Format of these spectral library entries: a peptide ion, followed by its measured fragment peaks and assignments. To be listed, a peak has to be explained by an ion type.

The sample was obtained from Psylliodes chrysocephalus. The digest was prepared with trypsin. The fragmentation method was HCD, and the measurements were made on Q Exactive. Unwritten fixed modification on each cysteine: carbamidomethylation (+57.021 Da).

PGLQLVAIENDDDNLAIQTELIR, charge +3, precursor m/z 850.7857
175.119	24	y1
268.166	16	b3
288.204	11	y2
396.224	27	b4
401.288	13	y3
481.311	6	a5
509.310	35	b5
530.332	9	y4
580.385	7	a6
608.380	47	b6
631.378	36	y5
679.416	44	b7
741.427	9	y6-H2O
759.438	72	y6
792.499	42	b8
872.521	81	y7
921.542	11	b9
943.559	100	y8
1056.643	14	y9
1380.675	9	b13
1494.710	15	b14
Confidence in the match: 99%

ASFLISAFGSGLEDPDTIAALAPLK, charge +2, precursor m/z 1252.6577
183.149	7	int PL-CO
211.144	9	int PL
227.176	5	int LI
233.165	6	int FL-CO
235.108	4	int SF
261.159	8	int FL
288.134	59	b3-H2O
306.145	55	b3
330.180	7	int SFL-H2O
348.193	15	int SFL
357.250	80	y3
391.234	32	a4
401.220	12	b4-H2O
419.229	95	b4
428.286	54	y4
498.257	5	int PDTIA
504.320	15	a5
514.308	11	b5-H2O
532.314	30	b5
541.371	18	y5
569.291	7	int PDTIAA
601.337	15	b6-H2O
612.410	21	y6
619.347	14	b6
672.374	25	b7-H2O
683.447	31	y7
690.386	14	b7
753.414	11	y15-H2O²⁺
796.528	6	y8
819.440	11	b8-H2O
837.452	12	b8
876.459	8	b9-H2O
894.464	6	b9
897.577	17	y9
963.493	6	b10-H2O
1109.659	100	y11
1224.682	38	y12
1353.726	50	y13
1466.808	20	y14
1523.836	47	y15
1610.858	35	y16
1649.860	6	y17-H2O
1667.883	87	y17
1814.958	55	y18
1885.995	22	y19
1954.990	4	y20-H2O
1973.034	46	y20
2086.100	6	y21
Confidence in the match: 90%

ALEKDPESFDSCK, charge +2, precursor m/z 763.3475
129.102	51	y1-H2O
130.086	6	y1-NH3
147.113	13	y1
157.133	40	a2
185.128	44	b2
240.134	51	int EK-H2O
244.128	6	int KD
258.144	6	int EK
307.142	11	y2
314.172	7	b3
355.160	5	int EKD-H2O
373.170	18	int EKD
394.174	28	y3
442.266	4	b4
509.201	12	y4
539.284	12	b5-H2O
557.293	61	b5
606.763	18	y10²⁺
607.262	20	y10²⁺ M+1
656.271	6	y5
662.282	14	y11-H2O²⁺
671.284	18	y11²⁺
743.303	20	y6
754.343	5	precursor-H2O²⁺
754.841	5	precursor-NH3²⁺
969.396	100	y8
1017.480	5	b9
1084.427	43	y9
1132.519	11	b10
1212.511	19	y10
1341.562	7	y11
Confidence in the match: 99%

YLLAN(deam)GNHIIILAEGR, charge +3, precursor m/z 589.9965
136.076	88	imm Y
157.133	9	int LA-CO
175.119	9	y1
185.128	5	int LA
199.181	10	int LL-CO
227.175	11	int LL
232.140	14	y2
249.159	100	a2
277.154	42	b2
309.130	4	int GNH
361.186	5	y3
390.238	4	b3
424.157	4	int N(deam)GNH
432.220	13	y4
545.307	17	y5
596.843	11	y11²⁺
654.358	12	y12²⁺
658.388	22	y6
681.360	5	y13-NH3²⁺
689.877	30	y13²⁺
737.910	11	y14-NH3²⁺
746.418	56	y14²⁺
771.473	41	y7
802.954	6	y15²⁺
884.564	18	y8
1021.627	6	y9
Confidence in the match: 98%